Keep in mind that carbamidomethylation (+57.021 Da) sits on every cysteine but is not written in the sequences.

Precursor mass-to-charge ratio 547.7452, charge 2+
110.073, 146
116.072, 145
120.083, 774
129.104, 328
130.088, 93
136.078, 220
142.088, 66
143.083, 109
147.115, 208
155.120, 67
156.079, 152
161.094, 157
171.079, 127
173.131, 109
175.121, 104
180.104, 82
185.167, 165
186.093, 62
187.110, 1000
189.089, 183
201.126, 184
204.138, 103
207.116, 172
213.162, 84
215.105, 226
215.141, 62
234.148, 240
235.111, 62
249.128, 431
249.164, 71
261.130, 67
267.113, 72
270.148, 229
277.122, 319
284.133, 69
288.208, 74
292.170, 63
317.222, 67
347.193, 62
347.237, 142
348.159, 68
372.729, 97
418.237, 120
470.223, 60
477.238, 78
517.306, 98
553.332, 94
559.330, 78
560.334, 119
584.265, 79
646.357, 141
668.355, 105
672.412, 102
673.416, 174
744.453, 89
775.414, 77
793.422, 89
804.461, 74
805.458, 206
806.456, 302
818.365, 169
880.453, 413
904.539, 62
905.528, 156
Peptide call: FEAYNWQH
Chance of being right: 0.85
Alternatives: something else - 0.15
Modified residues: none
Chemical formula: C52H63N13O14
Monoisotopic mass: 1093.4617 Da
Precursor error: +12.9 ppm
Intensity explained: 25%
Cleavages seen: 6 of 7
Precursor neutral mass: 1093.476 Da
Fragment matches: [(156.079, "y_1"), (284.133, "y_2"), (470.223, "y_3"), (584.265, "y_4"), (818.365, "y_6"), (277.122, "b_2"), (348.159, "b_3"), (267.113, "y_2-NH3"), (249.128, "a_2"), (110.073, "imm H"), (120.083, "imm F"), (136.078, "imm Y")]

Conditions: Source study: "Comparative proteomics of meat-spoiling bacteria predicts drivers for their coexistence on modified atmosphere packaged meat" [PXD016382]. Recorded for this sample: material: bacterial cells; medium: meat simulation medium; time: exponential growth phase. The protease here was trypsin. Mass spectrometer Q Exactive HF-X, fragmentation HCD.